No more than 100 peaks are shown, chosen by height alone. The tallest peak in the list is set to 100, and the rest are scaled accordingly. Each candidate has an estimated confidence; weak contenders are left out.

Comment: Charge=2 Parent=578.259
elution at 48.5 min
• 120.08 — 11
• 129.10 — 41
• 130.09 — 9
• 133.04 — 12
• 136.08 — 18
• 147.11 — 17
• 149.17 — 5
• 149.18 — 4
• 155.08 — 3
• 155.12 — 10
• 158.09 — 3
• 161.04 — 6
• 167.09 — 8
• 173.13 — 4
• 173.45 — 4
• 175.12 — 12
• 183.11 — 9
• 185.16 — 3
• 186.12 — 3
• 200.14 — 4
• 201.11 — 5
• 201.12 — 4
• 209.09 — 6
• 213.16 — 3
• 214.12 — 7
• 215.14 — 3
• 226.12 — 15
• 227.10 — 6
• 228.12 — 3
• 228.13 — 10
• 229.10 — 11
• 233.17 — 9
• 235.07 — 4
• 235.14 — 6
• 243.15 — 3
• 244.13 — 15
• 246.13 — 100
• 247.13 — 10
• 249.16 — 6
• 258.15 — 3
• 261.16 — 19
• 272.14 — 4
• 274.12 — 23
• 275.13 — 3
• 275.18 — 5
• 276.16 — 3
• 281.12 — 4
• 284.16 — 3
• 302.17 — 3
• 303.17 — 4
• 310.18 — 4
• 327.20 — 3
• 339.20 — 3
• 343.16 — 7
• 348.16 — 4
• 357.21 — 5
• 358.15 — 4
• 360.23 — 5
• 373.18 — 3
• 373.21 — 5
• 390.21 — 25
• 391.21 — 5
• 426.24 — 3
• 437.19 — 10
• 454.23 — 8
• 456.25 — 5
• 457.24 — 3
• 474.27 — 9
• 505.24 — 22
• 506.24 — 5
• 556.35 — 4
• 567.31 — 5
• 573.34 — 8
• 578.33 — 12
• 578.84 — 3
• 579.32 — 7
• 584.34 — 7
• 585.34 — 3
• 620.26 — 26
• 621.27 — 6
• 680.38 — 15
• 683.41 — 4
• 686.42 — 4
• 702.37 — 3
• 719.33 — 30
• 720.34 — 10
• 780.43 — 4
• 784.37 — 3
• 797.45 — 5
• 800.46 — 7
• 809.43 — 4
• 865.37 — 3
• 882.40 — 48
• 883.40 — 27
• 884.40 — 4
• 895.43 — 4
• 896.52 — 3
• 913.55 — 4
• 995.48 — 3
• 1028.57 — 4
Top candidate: C[+57.0215]LYVDDTNR
Certainty: very strong, 99%
Other possibilities: none found
Modifications: carbamidomethylation on C1
Elemental formula: C47H74N14O18S
Monoisotopic mass: 1154.5026 Da
Explained intensity: 46%
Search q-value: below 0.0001
Taxon: Fusobacterium nucleatum
Order not fixed by the main ion series: T7-N8
Interpreted peaks:
ion	m/z
a2	246.13
y7	882.40
y6	719.33
y7 isotope	883.40
y5	620.26
y3	390.21
b2	274.12
y4	505.24
imm. Y	136.08
y1	175.12
a1	133.04
a2 isotope	247.13
b3	437.19
y6 isotope	720.34
y5 isotope	621.27
y4 isotope	506.24
y3 isotope	391.21
y2-NH3	272.14
y7 2nd isotope	884.40
y3-NH3	373.18
y8	995.48
b2 isotope	275.13
y7-NH3	865.37
y1-NH3	158.09
Likely also present: KDINIVNVNK (2+), giving y1 147.11, b2 244.13, y2 261.16, b3 357.21, y3 360.23, y4 474.27, y5 573.34, b5 584.34, b6 683.41, y6 686.42, b7 797.45, y7 800.46, b8 896.52, y8 913.55, y9 1028.57

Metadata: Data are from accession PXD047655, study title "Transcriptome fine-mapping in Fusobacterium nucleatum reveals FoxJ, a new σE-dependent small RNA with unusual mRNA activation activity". Organism of origin: Fusobacterium nucleatum subsp. nucleatum ATCC 23726. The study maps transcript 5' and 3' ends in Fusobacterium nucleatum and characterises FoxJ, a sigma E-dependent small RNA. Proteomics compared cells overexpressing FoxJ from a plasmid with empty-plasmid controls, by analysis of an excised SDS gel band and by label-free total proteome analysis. Experimental condition: strain: ATCC 23726; material: cells; genome: NZ_CP028109.1. The protease used was trypsin. Note that the data were acquired on Orbitrap Fusion with HCD fragmentation.